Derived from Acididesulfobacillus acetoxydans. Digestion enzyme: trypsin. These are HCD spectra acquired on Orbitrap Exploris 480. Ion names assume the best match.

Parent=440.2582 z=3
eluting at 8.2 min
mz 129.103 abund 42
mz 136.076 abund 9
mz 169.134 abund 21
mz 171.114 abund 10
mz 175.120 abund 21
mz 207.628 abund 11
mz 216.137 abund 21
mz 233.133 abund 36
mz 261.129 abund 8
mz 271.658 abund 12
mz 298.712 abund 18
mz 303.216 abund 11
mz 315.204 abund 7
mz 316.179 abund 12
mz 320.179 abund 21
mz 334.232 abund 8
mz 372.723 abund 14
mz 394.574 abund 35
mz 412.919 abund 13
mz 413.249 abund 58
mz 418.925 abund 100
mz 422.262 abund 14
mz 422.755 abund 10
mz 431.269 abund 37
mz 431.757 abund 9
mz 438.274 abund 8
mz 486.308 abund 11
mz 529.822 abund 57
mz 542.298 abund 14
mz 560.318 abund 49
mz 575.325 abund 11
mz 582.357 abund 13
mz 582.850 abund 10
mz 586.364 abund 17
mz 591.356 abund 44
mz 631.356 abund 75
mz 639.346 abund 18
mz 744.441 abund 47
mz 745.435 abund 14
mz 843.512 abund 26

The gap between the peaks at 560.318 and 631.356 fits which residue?
Difference 71.038, in line with alanine (A) (residue mass 71.037).

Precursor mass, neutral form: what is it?
Result 1317.753 Da; calc: (m/z − 1.00728) × 3.

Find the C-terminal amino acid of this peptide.
R, arginine.

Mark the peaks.
y1 175.12; y3-NH3 2+ 207.63; int(SK) 216.14; a2 233.13; b2 261.13; y4-H2O 2+ 271.66; y2 303.22; int(SKV) 315.20; y5 2+ 316.18; y6 2+ 372.72; y7-H2O 2+ 413.25; precursor-CH4SO 3+ 418.93; y7 2+ 422.26; y8 2+ 486.31; y9 2+ 529.82; y4 560.32; b5 575.33; y10 2+ 586.36; y5 631.36; y6 744.44; y7 843.51

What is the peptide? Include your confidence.
M[+15.9949]LSKVLAEQKR
Estimated confidence: 99%

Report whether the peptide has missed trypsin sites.
Number missed: 2, directly after K4 and K10.

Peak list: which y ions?
y1, y2, y4, y5, y6, y7, y8, y9 and y10.

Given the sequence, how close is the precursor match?
Calc. m/z 440.2552, error +6.7 ppm.

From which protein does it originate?
Interconverting Keto-and Enol-Groups (DEACI_1564, A0A8S0W887), residues 56 to 66.